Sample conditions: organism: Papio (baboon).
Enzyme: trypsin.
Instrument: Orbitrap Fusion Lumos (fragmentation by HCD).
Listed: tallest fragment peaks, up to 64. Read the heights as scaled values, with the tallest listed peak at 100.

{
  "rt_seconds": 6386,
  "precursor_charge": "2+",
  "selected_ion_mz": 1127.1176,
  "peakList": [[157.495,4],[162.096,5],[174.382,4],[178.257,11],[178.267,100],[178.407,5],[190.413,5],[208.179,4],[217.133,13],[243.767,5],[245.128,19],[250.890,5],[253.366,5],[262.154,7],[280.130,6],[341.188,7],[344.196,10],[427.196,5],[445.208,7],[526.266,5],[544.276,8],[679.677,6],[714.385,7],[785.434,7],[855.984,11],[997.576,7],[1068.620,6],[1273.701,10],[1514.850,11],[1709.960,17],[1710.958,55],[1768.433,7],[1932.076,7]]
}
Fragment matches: 280.130 b3-H2O; 427.196 b4-H2O; 445.208 b4; 526.266 b5-H2O; 544.276 b5; 714.385 y6; 997.576 y9; 1068.620 y10; 1709.960 y17
Assignment: EAPFVPVGLAGFAAIVAYGLYK (60%)